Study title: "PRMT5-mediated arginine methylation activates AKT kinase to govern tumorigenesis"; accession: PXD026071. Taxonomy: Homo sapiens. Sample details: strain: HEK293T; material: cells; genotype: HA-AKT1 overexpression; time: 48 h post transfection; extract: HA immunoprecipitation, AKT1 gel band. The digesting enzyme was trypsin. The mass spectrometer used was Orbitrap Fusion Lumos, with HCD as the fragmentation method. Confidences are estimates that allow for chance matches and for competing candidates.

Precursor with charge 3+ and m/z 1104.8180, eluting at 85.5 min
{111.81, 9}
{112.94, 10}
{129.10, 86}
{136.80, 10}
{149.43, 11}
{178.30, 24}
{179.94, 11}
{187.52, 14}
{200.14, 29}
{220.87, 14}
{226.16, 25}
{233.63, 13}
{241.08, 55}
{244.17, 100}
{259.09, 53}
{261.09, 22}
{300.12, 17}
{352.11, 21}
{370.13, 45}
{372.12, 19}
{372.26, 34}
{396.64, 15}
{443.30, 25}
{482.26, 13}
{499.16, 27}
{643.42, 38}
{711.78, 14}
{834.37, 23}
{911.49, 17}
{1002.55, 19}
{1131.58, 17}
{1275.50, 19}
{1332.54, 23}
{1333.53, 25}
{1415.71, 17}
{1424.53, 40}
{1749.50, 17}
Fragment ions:
y2: 244.17
y3: 372.26
y4: 443.30
y6: 643.42
b2: 241.08
b3: 370.13
b4: 499.16
b12: 1424.53
y1-H2O: 129.10
y2-H2O: 226.16
b3-H2O: 352.11
int. AK: 200.14
int. EE: 259.09
int. EM: 261.09
int. PSD: 300.12
Rank 1: [Gln->pyro-Glu]-QEEEEM[Oxidation]DFRSGSPSDNSGAEEMEVSLAKPK
Assignment confidence: probable
Modifications: cyclisation to pyroglutamate on the N-terminus and oxidation on M6; Chemical formula: C135H210N36O57S2; Mass error: +7.2 ppm; Share of listed intensity explained: 64%; Cleavages seen: 8 of 29; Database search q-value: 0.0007; From protein: RAC-alpha serine/threonine-protein kinase (AKT1, P31749); Organism: Homo sapiens; Stretches of unproven order: Q1-E2, E5-S12, P13-V24, S25-L26, P29-K30